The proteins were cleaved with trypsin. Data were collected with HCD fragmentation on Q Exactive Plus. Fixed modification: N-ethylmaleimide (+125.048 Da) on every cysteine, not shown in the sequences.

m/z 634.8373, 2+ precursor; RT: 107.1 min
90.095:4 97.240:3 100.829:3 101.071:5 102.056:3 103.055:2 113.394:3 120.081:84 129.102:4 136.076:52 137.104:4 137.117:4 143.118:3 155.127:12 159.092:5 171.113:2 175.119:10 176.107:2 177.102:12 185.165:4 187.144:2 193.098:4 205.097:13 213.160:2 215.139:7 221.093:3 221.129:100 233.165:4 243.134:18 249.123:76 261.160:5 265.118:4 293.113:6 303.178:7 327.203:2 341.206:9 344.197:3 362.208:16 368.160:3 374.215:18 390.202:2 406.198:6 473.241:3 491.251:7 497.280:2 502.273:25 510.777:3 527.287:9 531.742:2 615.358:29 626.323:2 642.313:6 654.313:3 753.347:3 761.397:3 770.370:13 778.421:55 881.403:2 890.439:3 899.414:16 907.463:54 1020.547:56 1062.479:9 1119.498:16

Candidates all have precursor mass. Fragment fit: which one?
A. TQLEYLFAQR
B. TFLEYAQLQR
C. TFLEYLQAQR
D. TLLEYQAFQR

C, sequence TFLEYLQAQR. b and y ions matched in the spectrum: 3 for A, 11 for B, 13 for C and 3 for D.

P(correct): 0.99
Assignments:
y1 +R	175.119
y2 +Q	303.178
y3 +A	374.215
y4 +Q	502.273
y5 +L	615.358
y6 +Y	778.421
y7 +E	907.463
y8 +L	1020.547
y8^2+	510.777
b2 +TF	249.123
b3 +L	362.208
b4 +E	491.251
b5 +Y	654.313
y6-NH3	761.397
y7-NH3	890.439
b3-H2O	344.197
b4-H2O	473.241
a2	221.129
parent-NH3^2+	626.323
int. LE-CO	215.139
int. FL-CO	233.165
int. LE	243.134
int. FL	261.160
int. EY-CO	265.118
int. EY	293.113
int. FLE	390.202
int. LEY	406.198
Imm-Q	101.071
Imm-E	102.056
Imm-F	120.081
Imm-Y	136.076